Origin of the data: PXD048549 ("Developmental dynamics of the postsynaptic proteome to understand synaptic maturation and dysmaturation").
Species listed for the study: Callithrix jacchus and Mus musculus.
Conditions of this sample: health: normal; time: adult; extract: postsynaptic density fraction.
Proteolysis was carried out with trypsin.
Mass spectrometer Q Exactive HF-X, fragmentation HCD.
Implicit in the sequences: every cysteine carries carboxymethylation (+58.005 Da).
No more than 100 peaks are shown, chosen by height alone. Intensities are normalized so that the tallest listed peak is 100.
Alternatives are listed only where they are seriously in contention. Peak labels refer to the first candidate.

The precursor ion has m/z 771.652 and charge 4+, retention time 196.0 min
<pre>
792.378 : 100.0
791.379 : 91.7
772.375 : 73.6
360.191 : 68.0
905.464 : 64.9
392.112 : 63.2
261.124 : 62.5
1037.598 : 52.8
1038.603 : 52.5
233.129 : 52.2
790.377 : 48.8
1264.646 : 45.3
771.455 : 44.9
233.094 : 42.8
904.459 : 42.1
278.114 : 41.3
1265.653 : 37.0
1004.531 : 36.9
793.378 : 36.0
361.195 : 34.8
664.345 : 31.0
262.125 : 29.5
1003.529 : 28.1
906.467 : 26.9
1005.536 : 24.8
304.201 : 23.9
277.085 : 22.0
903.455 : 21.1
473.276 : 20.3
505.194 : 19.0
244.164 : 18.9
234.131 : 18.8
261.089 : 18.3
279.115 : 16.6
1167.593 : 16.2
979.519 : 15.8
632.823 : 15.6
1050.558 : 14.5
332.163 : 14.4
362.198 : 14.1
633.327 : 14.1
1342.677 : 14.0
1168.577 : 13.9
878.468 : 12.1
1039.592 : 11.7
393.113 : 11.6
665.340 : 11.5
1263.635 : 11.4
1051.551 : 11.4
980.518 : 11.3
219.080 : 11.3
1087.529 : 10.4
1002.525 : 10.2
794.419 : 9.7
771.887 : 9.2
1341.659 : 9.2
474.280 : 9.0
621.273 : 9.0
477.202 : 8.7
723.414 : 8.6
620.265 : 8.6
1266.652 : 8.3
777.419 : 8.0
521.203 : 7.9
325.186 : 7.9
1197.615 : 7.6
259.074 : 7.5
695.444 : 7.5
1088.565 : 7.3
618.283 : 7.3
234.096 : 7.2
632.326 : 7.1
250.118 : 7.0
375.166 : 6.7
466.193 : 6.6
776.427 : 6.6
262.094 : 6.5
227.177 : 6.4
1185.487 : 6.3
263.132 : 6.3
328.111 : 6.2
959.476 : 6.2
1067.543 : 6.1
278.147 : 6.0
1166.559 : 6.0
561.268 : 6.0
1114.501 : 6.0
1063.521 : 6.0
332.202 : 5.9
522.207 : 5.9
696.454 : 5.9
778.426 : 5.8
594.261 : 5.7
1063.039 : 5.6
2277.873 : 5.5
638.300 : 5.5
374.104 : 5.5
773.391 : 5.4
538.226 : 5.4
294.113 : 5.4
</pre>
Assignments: 219.080 = b2; 244.164 = y2; 332.163 = b3; 723.414 = y6; 959.476 = b9; 1063.039 = y20^2; 1167.593 = b11-18; 1168.577 = b11-17; 1263.635 = y24^2; 1342.677 = b26^2
Call: SMIILQDSAPETSDVPRPPPAGTPPERPK, probability 90%
Modifications: none
Formula: C134H219N37O44S
Calculated mass: 3082.5757 Da
Matched intensity: 6%
Cleavages seen: 7 of 28
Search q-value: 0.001
From protein: SH3 and multiple ankyrin repeat domains protein 3 (SHANK3, A0A5F4W1V6)
Position in protein: 967-995
Measured neutral mass: 3082.579 Da
Apparently also in the isolation window: YNPYVLPVQCTGK/2 at m/z 770.38, with 278.114 = b2; 375.166 = b3; 466.193 = y4; 538.226 = b4; 790.377 = y7; 903.455 = y8; 1002.525 = y9